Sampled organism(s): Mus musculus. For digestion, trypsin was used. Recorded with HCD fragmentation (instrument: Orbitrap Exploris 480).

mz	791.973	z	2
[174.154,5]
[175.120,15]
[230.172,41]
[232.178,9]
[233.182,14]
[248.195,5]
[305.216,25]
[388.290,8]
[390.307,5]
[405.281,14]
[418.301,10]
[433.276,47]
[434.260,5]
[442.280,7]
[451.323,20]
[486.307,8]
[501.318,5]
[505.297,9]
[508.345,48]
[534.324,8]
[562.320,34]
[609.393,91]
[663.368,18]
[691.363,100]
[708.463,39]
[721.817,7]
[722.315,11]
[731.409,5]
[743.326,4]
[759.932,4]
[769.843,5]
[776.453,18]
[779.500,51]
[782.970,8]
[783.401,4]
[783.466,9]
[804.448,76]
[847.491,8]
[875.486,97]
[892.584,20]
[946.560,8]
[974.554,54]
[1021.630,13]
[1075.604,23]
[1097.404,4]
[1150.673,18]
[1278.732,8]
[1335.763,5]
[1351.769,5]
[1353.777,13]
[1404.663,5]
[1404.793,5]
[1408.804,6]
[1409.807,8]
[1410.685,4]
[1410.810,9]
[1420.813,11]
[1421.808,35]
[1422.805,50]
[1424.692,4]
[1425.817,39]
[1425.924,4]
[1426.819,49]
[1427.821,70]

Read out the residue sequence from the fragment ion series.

The precursor ion at m/z 791.973 carries charge 2+, so its neutral mass is 1581.931 Da.

In the y series, reading runs from the C-terminus and begins at water plus a proton (19.018):
y1 451.323: +432.305 = K(+304.21)
y2 508.345: +57.022 = G
y3 609.393: +101.048 = T
y4 708.463: +99.070 = V
y5 779.500: +71.037 = A
y6 892.584: +113.084 = L/I
y7 1021.630: +129.046 = E
y8 1150.673: +129.043 = E
Spacing between the final y ion and MH+: 432.27 = Q with the terminal +304.21

b series, read from the N-terminus, starting from a proton (1.007):
b1 433.276: +432.269 = Q with the terminal +304.21
b2 562.320: +129.044 = E
b3 691.363: +129.043 = E
b4 804.448: +113.085 = L/I
b5 875.486: +71.038 = A
b6 974.554: +99.068 = V
b7 1075.604: +101.050 = T
Difference between MH+ less water and the last b ion: 489.32 = a gap consistent with G + K(+304.21)

[TMTpro]-QEEIAVTGK[TMTpro] matches; calculated mass 1581.922 Da. These steps cannot tell L from I.

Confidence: 0.99
Fragment ions: 451.323 [y1]; 508.345 [y2]; 609.393 [y3]; 708.463 [y4]; 779.500 [y5]; 892.584 [y6]; 1021.630 [y7]; 1150.673 [y8]; 433.276 [b1]; 562.320 [b2]; 691.363 [b3]; 804.448 [b4]; 875.486 [b5]; 974.554 [b6]; 1075.604 [b7]; 405.281 [a1]; 534.324 [a2]; 663.368 [a3]; 776.453 [a4]; 847.491 [a5]; 946.560 [a6]; 782.970 [prec-H2O(2+)]; 783.466 [prec-NH3(2+)]; 305.216 [tag ion]